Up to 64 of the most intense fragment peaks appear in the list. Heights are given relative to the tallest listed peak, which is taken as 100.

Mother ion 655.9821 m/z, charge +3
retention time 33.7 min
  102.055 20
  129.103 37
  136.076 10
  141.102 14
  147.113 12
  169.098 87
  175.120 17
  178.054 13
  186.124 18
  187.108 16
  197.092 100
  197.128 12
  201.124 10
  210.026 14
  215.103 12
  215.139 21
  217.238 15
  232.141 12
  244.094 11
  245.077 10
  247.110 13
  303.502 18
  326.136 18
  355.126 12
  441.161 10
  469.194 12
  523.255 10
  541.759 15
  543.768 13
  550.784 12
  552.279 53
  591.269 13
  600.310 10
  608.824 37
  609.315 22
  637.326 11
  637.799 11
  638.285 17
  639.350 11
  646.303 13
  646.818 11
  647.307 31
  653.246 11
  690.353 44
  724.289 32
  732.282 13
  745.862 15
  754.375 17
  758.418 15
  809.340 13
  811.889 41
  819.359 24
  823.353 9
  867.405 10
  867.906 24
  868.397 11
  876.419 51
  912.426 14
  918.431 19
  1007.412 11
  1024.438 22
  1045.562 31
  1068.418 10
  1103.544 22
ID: [Acetyl]-TAEDQYIGKVNNTEEGR, leaning, 65%; else anything else, doubtful, 35%
Neutral mass: 1964.924 Da
Peak identities: {"102.055": "Imm-E", "136.076": "Imm-Y", "175.120": "y1", "186.124": "int(GK)", "187.108": "a2", "197.092": "b2-18", "215.103": "b2", "232.141": "y2", "244.094": "int(DQ)", "245.077": "int(ED)", "326.136": "b3-18", "441.161": "b4-18", "543.768": "y10-17^2", "552.279": "y10^2", "591.269": "y5", "600.310": "y11-17^2", "608.824": "y11^2", "690.353": "y12^2", "732.282": "b6-18", "745.862": "y13-17^2", "754.375": "y13^2", "811.889": "y14^2", "819.359": "y7", "867.405": "y15-18^2", "867.906": "b15^2", "876.419": "y15^2", "918.431": "y8", "1103.544": "y10"}

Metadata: In terms of species, the sample is from Cohnella sp. Sample conditions: strain: 56 VKM B-36720; genome: JAZDQE000000000; material: culture supernatant (secretome); extract: in-gel tryptic digest. Proteins were digested with trypsin. Which instrument and fragmentation? Q Exactive HF and HCD.